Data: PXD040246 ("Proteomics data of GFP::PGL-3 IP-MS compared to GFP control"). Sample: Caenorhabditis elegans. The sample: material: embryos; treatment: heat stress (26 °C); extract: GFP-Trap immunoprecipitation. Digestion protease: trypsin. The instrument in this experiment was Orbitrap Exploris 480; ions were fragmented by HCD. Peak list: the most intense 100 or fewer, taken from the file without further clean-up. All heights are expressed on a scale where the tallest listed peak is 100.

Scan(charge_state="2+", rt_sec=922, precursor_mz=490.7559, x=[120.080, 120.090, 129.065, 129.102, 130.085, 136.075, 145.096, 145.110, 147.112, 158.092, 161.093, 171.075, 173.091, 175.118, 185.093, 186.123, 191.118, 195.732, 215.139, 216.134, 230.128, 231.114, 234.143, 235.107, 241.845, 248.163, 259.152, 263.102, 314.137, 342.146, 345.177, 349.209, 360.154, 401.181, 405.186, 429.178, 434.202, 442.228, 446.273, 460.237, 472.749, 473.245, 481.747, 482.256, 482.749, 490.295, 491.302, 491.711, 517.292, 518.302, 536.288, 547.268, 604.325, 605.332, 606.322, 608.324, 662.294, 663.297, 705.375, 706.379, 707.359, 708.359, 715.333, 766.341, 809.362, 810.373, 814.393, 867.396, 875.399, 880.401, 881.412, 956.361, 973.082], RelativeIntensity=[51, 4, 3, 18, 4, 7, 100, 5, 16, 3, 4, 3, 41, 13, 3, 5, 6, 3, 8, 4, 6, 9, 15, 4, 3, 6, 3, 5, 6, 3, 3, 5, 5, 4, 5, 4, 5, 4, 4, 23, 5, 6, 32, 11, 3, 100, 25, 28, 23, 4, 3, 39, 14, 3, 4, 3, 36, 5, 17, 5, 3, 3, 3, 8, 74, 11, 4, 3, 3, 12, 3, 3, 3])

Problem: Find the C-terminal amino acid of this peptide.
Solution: Lysine (K).

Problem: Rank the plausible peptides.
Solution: QFTSPATTK
Chance of being right: 99%

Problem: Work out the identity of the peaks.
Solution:
147.112: y1
248.163: y2
349.209: y3
517.292: y5
259.152: y5 2+
604.325: y6
705.375: y7
129.102: y1-H2O
130.085: y1-NH3
360.154: b3-NH3
715.333: b7-H2O
481.747: parent-H2O 2+
120.080: imm F
605.332: y6 isotope
706.379: y7 isotope

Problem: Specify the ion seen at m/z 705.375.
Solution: The peak at m/z 705.375 is the ion y7, which here means the last 7 residues (TSPATTK), charge 1+.